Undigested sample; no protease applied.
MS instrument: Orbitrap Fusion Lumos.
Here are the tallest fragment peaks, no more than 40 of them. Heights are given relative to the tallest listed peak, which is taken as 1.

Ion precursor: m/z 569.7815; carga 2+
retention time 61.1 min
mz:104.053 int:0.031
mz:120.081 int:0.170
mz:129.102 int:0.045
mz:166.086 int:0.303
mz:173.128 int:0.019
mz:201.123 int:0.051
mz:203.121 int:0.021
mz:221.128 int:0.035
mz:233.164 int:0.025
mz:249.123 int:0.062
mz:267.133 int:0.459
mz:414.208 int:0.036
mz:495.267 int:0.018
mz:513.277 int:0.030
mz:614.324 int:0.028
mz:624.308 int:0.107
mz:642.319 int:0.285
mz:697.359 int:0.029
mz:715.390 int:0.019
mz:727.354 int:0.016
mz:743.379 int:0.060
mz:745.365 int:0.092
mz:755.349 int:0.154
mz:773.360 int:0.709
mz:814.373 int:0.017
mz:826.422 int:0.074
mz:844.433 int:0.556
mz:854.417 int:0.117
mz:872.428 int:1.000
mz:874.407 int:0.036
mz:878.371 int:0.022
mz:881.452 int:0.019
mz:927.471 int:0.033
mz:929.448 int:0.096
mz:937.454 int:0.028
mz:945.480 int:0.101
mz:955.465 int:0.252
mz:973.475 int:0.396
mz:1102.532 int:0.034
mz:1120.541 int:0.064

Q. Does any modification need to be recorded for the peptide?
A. None.

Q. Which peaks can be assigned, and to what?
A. 166.086 -> y1 +F, 267.133 -> y2 +T, 881.452 -> y7, 414.208 -> b3 +EQR, 513.277 -> b4 +V, 642.319 -> b5 +E, 773.360 -> b6 +M, 872.428 -> b7 +V, 973.475 -> b8 +T, 249.123 -> y2-H2O, 495.267 -> b4-H2O, 624.308 -> b5-H2O, 755.349 -> b6-H2O, 854.417 -> b7-H2O, 955.465 -> b8-H2O, 614.324 -> a5, 745.365 -> a6, 844.433 -> a7, 945.480 -> a8, 173.128 -> internal-VT-CO, 201.123 -> internal-VT, 104.053 -> imm M, 120.081 -> imm F

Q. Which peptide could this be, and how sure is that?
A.
#1 EQRVEMVTF (secure)

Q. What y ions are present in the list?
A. y1, y2 and y7.

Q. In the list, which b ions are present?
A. b3, b4, b5, b6, b7 and b8.

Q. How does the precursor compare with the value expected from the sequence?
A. Calc. m/z 569.7817, error -0.3 ppm.